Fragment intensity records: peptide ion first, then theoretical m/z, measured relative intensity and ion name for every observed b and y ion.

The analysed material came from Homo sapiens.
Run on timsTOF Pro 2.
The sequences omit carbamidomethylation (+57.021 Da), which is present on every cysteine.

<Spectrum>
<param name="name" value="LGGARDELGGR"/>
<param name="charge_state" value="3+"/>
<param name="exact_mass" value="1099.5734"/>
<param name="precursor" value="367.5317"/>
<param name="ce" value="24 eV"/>
<mzs>402.246 465.741 494.252 531.289 646.315 699.342</mzs>
<intensities>76 49 100 78 53 12</intensities>
<ann>"y4" "y9++" "y10++" "y5" "y6" "b7"</ann>
</Spectrum>

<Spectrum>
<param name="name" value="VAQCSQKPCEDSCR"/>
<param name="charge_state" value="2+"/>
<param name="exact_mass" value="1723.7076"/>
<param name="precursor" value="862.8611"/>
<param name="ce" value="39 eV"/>
<mzs>299.171 422.182 459.202 537.209 666.251 674.293 802.388 826.282 899.440 923.335 1051.430 1179.488 1188.514 1266.520 1303.541 1426.551</mzs>
<intensities>18 32 42 16 58 100 81 35 19 77 35 18 16 47 53 19</intensities>
<ann>"b3" "y3" "b4" "y4" "y5" "b6" "b7" "y6" "b8" "y7" "y8" "y9" "b10" "y10" "b11" "y11"</ann>
</Spectrum>

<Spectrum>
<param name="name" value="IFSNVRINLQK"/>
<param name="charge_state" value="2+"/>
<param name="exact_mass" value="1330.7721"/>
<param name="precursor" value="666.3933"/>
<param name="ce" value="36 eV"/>
<mzs>261.160 561.303 717.404 771.484 870.552 944.531 984.595 1071.627</mzs>
<intensities>48 100 56 46 52 24 26 40</intensities>
<ann>"b2" "b5" "b6" "y6" "y7" "b8" "y8" "y9"</ann>
</Spectrum>

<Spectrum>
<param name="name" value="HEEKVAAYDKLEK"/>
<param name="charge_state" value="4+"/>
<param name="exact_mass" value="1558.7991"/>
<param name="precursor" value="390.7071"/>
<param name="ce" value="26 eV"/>
<mzs>267.109 276.155 396.151 433.735 517.334 524.246 632.361 694.352 795.425 937.499</mzs>
<intensities>76 44 87 69 46 20 80 20 100 48</intensities>
<ann>"b2" "y2" "b3" "y7++" "y4" "b4" "y5" "b6" "y6" "y8"</ann>
</Spectrum>

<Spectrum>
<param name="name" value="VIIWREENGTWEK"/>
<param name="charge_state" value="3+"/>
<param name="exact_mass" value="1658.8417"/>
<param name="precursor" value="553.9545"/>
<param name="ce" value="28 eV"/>
<mzs>213.160 462.235 563.282 620.304 667.810 724.352 734.347 780.894 863.389 992.432 1148.533</mzs>
<intensities>48 18 7 8 32 100 26 17 8 37 15</intensities>
<ann>"b2" "y3" "y4" "y5" "y10++" "y11++" "y6" "y12++" "y7" "y8" "y9"</ann>
</Spectrum>

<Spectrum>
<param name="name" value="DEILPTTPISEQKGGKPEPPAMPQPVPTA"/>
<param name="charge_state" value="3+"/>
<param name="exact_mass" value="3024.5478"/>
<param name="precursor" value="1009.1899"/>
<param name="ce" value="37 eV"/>
<mzs>245.077 288.155 358.161 471.245 484.277 568.298 612.335 669.345 709.388 770.393 980.530 1008.518 1009.526 1093.571 1105.571 1128.588 1159.091 1207.617 1229.636 1271.646 1278.162 1334.704 1369.707 1391.246</mzs>
<intensities>10 79 100 62 49 23 9 19 21 9 23 41 30 24 17 18 33 9 37 32 71 35 41 9</intensities>
<ann>"b2" "y3" "b3" "b4" "y5" "b5" "y6" "b6" "y7" "b7" "b9" "y10" "b19++" "b21++" "y11" "y22++" "b22++" "b23++" "y24++" "b24++" "y25++" "y26++" "b26++" "y27++"</ann>
</Spectrum>